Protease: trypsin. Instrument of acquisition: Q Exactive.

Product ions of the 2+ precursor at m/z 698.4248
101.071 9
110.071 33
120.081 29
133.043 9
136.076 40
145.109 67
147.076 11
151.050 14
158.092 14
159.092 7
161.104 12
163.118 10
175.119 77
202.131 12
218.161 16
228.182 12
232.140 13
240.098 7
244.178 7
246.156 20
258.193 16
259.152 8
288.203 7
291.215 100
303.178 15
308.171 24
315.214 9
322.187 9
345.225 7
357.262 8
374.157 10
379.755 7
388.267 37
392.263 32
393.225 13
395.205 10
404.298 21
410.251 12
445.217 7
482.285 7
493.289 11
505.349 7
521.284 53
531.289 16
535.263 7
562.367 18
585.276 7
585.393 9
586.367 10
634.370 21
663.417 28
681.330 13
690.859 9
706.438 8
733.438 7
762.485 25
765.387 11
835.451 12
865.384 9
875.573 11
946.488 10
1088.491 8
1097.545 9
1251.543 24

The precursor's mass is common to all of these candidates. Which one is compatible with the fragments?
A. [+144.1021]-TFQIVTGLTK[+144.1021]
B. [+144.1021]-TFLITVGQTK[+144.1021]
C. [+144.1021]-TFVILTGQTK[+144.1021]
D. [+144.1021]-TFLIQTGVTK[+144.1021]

Answer: A, [+144.1021]-TFQIVTGLTK[+144.1021].

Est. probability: 99%
Annotation: immonium Q = 101.071 | immonium F = 120.081 | cleaved tag = 145.109 | a1 = 218.161 | b1 = 246.156 | y1 = 291.215 | y2 = 392.263 | b2 = 393.225 | a3 = 493.289 | y3 = 505.349 | b3 = 521.284 | y4 = 562.367 | b4 = 634.370 | y5 = 663.417 | b5 = 733.438 | y6 = 762.485 | y7 = 875.573